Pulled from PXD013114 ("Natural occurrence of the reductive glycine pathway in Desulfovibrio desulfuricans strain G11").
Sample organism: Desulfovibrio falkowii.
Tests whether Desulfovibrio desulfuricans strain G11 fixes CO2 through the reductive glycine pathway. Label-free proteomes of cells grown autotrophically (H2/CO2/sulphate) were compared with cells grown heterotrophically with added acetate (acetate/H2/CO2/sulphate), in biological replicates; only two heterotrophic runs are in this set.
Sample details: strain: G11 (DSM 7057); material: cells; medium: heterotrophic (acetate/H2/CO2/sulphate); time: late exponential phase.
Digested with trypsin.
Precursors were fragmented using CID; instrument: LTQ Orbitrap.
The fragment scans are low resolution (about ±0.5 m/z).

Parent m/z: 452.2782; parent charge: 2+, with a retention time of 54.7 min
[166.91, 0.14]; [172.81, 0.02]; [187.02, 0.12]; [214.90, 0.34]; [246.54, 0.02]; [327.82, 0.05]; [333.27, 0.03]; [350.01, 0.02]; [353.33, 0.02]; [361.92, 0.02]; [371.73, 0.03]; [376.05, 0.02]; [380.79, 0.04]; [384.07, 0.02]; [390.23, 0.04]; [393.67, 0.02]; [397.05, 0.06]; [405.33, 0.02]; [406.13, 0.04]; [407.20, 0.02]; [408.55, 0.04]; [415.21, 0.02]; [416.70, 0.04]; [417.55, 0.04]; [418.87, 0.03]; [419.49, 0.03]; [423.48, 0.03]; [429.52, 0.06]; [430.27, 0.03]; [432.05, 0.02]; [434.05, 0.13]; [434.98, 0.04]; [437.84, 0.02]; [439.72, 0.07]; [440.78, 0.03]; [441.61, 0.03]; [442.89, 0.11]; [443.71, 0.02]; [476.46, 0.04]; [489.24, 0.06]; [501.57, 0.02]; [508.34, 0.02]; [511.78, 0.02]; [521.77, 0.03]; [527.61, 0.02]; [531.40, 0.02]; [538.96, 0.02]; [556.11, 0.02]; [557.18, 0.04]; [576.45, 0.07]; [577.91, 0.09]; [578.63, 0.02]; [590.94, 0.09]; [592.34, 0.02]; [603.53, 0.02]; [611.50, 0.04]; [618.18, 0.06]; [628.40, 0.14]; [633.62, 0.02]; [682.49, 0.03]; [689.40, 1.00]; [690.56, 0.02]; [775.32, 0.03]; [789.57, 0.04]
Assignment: TILSAASIK
Estimated confidence: strong
Elemental formula: C40H74N10O13; Error: -2.0 ppm; Backbone bonds with an ion: 3 of 8; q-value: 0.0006; From protein: RNA-binding protein KhpA (khpA, A0ABQ0E595); Residues: 57-65; Protein's organism: Desulfovibrio falkowii
Assigned peaks: 489.24 is y(5), 689.40 is y(7), 214.90 is b(2), 415.21 is b(4), 557.18 is b(6), 187.02 is a(2), 442.89 is precursor-18^2+, 690.56 is y(7) isotope